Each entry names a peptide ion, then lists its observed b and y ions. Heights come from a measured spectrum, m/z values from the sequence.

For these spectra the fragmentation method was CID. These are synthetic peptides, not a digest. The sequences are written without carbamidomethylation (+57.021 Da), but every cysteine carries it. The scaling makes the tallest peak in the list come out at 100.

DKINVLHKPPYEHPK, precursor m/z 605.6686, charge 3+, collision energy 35
191.116	1	y3++
236.132	1	b4++
244.129	14	b2+
244.166	14	y2+
337.169	1	y5++
342.208	1	b6++
357.213	7	b3+
381.224	3	y3+
385.695	5	y6++
410.737	2	b7++
434.222	67	y7++
471.256	2	b4+
474.785	41	b8++
498.269	13	y8++
510.267	3	y4+
523.311	11	b9++
566.799	7	y9++
570.325	13	b5+
571.838	6	b10++
623.341	3	y10++
653.369	1	b11++
672.875	6	y11++
673.330	6	y5+
683.409	6	b6+
717.891	3	b12++
729.896	32	y12++
770.383	12	y6+
786.420	100	b13++
786.438	100	y13++
820.468	17	b7+
834.946	4	b14++
850.486	3	y14++
867.436	51	y7+
948.562	28	b8+
995.531	3	y8+
1045.615	1	b9+
1132.590	1	y9+
1142.668	1	b10+
1245.674	1	y10+

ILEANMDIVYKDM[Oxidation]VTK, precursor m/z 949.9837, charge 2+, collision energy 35
347.229	7	y3+
356.218	4	b3+
427.255	11	b4+
494.264	18	y4+
500.263	14	y8++
541.298	11	b5+
609.291	29	y5+
614.318	8	y10++
672.339	23	b6+
703.355	22	b12++
736.860	23	y12++
737.386	43	y6+
772.378	34	y13++
787.365	49	b7+
836.900	100	y14++
876.931	27	b15++
893.442	69	y15++
900.450	99	y7+
999.518	71	y8+
1112.602	42	y9+
1162.581	8	b10+
1227.629	36	y10+
1290.676	5	b11+
1358.669	21	y11+
1405.703	31	b12+
1472.712	26	y12+
1543.750	14	y13+
1552.739	3	b13+
1651.807	10	b14+
1672.792	7	y14+
1752.855	4	b15+

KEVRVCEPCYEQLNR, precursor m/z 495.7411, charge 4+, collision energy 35
145.085	1	y2++
175.119	4	y1+
179.110	1	b3++
201.627	2	y3++
257.161	2	b4++
258.143	2	b6+++
258.145	2	b2+
265.656	6	y4++
289.162	16	y2+
301.157	1	b7+++
306.695	1	b5++
330.177	4	y5++
333.508	1	b8+++
357.213	1	b3+
402.246	40	y3+
411.709	9	y6++
441.206	6	b10+++
451.232	11	b7++
484.220	60	b11+++
491.724	1	y7++
499.758	4	b8++
513.314	6	b4+
530.305	70	y4+
540.251	2	y8++
579.773	100	b9++
602.615	4	b14+++
604.772	2	y9++
612.383	3	b5+
659.347	16	y5+
661.305	86	b10++
684.787	1	y10++
725.826	34	b11++
734.321	4	y11++
772.413	1	b6+
789.856	24	b12++
812.372	1	y12++
822.410	4	y6+
846.398	1	b13++
901.456	1	b7+
903.419	1	b14++
926.427	1	y14++
982.441	1	y7+
998.509	1	b8+

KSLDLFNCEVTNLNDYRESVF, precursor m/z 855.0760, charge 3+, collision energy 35
265.155	2	y2+
279.168	2	b5++
319.169	1	y5++
329.218	2	b3+
352.187	1	y3+
444.245	2	b4+
458.214	2	y7++
481.229	5	y4+
489.739	4	b8++
515.235	2	y8++
554.261	5	b9++
557.329	3	b5+
637.330	10	y5+
654.319	8	b11++
679.323	7	y11++
704.398	11	b6+
711.340	8	b12++
728.857	9	y12++
767.882	46	b13++
793.378	3	y13++
800.394	72	y6+
818.441	6	b7+
824.904	21	b14++
882.417	11	b15++
915.421	10	y7+
930.415	4	y15++
963.949	8	b16++
978.471	6	b8+
1003.949	8	y16++
1029.464	25	y8+
1041.999	14	b17++
1060.491	7	y17++
1106.521	17	b18++
1107.514	11	b9+
1118.005	4	y18++
1142.548	64	y9+
1150.037	58	b19++
1174.547	3	y19++
1199.571	100	b20++
1206.582	7	b10+
1218.063	11	y20++
1256.591	5	y10+
1307.630	2	b11+
1357.638	3	y11+
1421.673	1	b12+
1456.707	1	y12+
1534.757	1	b13+
1745.780	1	y14+
1763.827	1	b15+
1859.823	1	y15+

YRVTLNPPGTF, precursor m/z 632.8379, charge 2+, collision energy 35
267.134	2	y2+
317.190	1	b5++
320.172	2	b2+
324.155	1	y3+
374.211	1	b6++
419.240	2	b3+
421.208	7	y4+
422.737	2	b7++
471.264	2	b8++
499.775	1	b9++
518.261	100	y5+
520.288	4	b4+
550.298	45	b10++
632.304	1	y6+
633.372	1	b5+
745.388	2	y7+
747.415	99	b6+
844.468	6	b7+
846.436	1	y8+
941.520	1	b8+
945.504	3	y9+
998.542	3	b9+
1099.589	3	b10+
1101.605	1	y10+